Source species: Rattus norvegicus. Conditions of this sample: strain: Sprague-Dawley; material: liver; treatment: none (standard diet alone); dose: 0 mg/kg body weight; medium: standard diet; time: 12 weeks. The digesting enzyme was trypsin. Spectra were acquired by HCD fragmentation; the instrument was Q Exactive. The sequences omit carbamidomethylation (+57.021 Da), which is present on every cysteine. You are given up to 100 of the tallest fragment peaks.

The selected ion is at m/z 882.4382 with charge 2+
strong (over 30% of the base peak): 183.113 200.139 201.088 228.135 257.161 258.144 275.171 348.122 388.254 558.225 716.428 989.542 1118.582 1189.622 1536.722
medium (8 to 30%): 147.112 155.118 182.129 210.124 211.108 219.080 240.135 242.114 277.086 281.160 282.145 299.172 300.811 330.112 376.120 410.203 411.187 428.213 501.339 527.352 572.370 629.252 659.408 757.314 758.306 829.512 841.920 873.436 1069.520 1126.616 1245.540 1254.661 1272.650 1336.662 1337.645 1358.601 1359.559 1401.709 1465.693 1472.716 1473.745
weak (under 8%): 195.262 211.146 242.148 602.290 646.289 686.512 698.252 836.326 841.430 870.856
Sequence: QVAEM[Oxidation]AECIGSALIQK
Confidence in the match: 0.99
Competing matches: nothing close
Modifications: oxidation on M5
Molecular formula: C73H126N20O26S2
Theoretical neutral mass: 1762.8594 Da
Precursor mass error: +1.4 ppm
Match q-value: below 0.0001
Source protein: Long-chain-fatty-acid--CoA ligase 1 (Acsl1, P18163)
Protein positions: 126-141
Species: Rattus norvegicus
Observed mass: 1762.862 Da
Peak annotations: {"147.112": "y1", "275.171": "y2", "388.254": "y3", "501.339": "y4", "572.370": "y5", "659.408": "y6", "716.428": "y7", "829.512": "y8", "989.542": "y9", "1118.582": "y10", "1189.622": "y11", "1336.662": "y12", "1465.693": "y13", "1536.722": "y14", "228.135": "b2", "299.172": "b3", "428.213": "b4", "646.289": "b6", "257.161": "y2-H2O", "258.144": "y2-NH3", "1401.709": "y13-CH4SO", "210.124": "b2-H2O", "211.108": "b2-NH3", "281.160": "b3-H2O", "282.145": "b3-NH3", "410.203": "b4-H2O", "411.187": "b4-NH3", "558.225": "b5-NH3", "629.252": "b6-NH3", "757.314": "b7-H2O", "758.306": "b7-NH3", "1358.601": "b13-H2O", "200.139": "a2", "873.436": "p-H2O++", "201.088": "int AE", "219.080": "int M[Oxidation]A", "242.148": "int IQ", "277.086": "int EM[Oxidation]", "330.112": "int AEM[Oxidation]-H2O", "348.122": "int AEM[Oxidation]"}